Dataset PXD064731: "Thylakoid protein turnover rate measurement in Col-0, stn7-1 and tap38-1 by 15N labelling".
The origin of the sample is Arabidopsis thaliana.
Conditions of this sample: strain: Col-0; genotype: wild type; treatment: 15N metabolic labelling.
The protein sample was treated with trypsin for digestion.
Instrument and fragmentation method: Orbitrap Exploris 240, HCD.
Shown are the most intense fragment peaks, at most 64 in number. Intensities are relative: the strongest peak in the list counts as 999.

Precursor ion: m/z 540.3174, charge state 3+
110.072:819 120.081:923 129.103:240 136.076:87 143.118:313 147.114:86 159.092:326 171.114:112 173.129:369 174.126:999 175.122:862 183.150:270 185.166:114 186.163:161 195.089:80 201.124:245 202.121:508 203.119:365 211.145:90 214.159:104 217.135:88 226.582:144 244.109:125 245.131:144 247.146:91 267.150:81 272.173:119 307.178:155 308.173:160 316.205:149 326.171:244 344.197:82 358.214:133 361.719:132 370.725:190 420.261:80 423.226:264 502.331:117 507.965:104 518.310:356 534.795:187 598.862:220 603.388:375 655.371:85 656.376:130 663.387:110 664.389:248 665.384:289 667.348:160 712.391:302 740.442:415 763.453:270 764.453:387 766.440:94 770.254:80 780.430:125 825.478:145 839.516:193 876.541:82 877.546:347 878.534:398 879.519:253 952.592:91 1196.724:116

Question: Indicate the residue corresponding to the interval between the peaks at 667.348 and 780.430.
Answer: Here the gap is 113.082, a match for leucine or isoleucine (L/I) with its residue mass of 113.084.

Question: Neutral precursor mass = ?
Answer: 1617.930 Da [(m/z − 1.00728) × 3].

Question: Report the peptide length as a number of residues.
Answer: Number of residues: 14.

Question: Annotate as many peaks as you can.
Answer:
m/z 120.081: imm(F)
m/z 175.122: y1
m/z 110.072: imm(H)
m/z 740.442: y6
m/z 603.388: y5
m/z 423.226: b4
m/z 326.171: internal PLD
m/z 598.862: y10++
m/z 839.516: y7
m/z 370.725: y6++
m/z 667.348: b6
m/z 358.214: internal PFL
m/z 361.719: y6-H2O++
m/z 656.376: y11++
m/z 780.430: b7
m/z 502.331: y4
m/z 1196.724: y10
m/z 507.965: y13+++
m/z 952.592: y8
m/z 420.261: y7++

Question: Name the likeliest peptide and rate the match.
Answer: PPLDPFLVHTLTIR
Reliability: high